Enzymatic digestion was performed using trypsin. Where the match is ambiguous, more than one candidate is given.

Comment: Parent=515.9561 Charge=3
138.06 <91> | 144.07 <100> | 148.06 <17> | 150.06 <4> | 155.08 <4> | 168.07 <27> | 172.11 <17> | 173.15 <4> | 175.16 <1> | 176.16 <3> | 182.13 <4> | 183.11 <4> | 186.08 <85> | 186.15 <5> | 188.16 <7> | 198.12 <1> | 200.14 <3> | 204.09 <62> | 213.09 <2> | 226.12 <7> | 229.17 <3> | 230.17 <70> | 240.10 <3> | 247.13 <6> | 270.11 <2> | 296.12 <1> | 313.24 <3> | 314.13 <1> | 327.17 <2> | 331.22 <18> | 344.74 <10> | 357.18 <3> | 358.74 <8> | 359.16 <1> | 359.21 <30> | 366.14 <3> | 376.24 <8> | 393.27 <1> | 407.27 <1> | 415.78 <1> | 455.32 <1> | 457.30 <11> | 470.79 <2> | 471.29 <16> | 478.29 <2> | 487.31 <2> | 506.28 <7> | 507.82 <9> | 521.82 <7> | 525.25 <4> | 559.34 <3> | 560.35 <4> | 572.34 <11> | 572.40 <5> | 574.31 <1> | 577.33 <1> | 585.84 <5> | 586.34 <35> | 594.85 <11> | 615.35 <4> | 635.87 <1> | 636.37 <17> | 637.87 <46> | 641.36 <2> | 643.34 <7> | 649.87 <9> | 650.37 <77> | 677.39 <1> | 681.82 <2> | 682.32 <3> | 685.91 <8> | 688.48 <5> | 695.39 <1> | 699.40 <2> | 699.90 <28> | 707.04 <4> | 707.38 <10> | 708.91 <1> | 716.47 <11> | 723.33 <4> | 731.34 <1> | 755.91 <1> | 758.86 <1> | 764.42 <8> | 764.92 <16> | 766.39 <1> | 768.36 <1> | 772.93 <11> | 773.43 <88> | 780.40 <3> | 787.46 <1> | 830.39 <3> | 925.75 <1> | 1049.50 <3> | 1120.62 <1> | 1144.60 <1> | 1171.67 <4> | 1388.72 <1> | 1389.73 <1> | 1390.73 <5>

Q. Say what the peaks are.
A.
m/z 148.06: y1 +E
m/z 247.13: y2 +V
m/z 830.39: y7
m/z 359.21: b1 +(tmt)-E
m/z 716.47: b2 +K(tmt)
m/z 358.74: b2²⁺
m/z 407.27: b3²⁺ +P
m/z 471.29: b4²⁺ +Q
m/z 521.82: b5²⁺ +T
m/z 1171.67: b6 +E
m/z 586.34: b6²⁺
m/z 650.37: b7²⁺ +Q
m/z 699.90: b8²⁺ +V
m/z 357.18: y3-H2O
m/z 577.33: b6-H2O²⁺
m/z 641.36: b7-H2O²⁺
m/z 331.22: a1
m/z 688.48: a2
m/z 773.43: precursor²⁺
m/z 327.17: int PQT
m/z 359.16: int QTE
m/z 230.17: intact tag

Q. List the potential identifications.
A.
1) (tmt)-EK(tmt)PQTEQVE 99%